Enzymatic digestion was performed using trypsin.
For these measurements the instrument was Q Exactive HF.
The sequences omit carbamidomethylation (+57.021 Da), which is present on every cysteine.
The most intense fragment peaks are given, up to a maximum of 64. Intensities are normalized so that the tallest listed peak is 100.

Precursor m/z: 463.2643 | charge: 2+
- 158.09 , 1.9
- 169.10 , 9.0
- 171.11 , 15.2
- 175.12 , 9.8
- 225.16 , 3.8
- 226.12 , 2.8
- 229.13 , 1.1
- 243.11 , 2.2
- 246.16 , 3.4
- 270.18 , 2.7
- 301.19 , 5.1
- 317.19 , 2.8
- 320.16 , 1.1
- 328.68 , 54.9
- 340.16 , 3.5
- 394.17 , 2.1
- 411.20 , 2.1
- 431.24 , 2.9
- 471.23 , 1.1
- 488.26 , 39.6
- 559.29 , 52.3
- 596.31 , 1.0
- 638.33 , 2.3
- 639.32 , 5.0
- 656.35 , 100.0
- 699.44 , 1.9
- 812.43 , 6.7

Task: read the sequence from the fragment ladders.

The neutral mass is 924.514 Da for the 2+ precursor at m/z 463.2643.

Reading from the C-terminal end, the y series starts at water plus a proton (19.018):
y1 175.12: +156.10 = R
y2 246.16: +71.04 = A
y3 317.19: +71.03 = A
y4 431.24: +114.05 = N
y5 488.26: +57.02 = G
y6 559.29: +71.03 = A
y7 656.35: +97.06 = P
y9 812.43: +156.08 = a gap consistent with G + V
From the final y ion to the full peptide (MH+): 113.09 = L/I

Series: b; read from: N-terminus; start: a proton (1.007):
b2 171.11: +170.10 = a gap consistent with A + V, or G + L/I
b3 270.18: +99.07 = V

Given the precursor mass, the b ion at 171.11 and the y ion at 812.43 break bonds that are 57.01 apart: G

The spectrum is assigned to LGVPAGNAAR, calculated mass 924.514 Da. The steps do not tell L from I, so the letters chosen there are not shown by the ladders.

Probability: 99%
Peak labels:
- 175.12: y1
- 246.16: y2
- 317.19: y3
- 431.24: y4
- 488.26: y5
- 559.29: y6
- 656.35: y7
- 328.68: y7++
- 812.43: y9
- 171.11: b2
- 270.18: b3
- 158.09: y1-NH3
- 229.13: y2-NH3
- 471.23: y5-NH3
- 639.32: y7-NH3
- 320.16: y7-NH3++
- 169.10: internal-PA
- 226.12: internal-PAG
- 243.11: internal-AGN
- 340.16: internal-PAGN
- 411.20: internal-PAGNA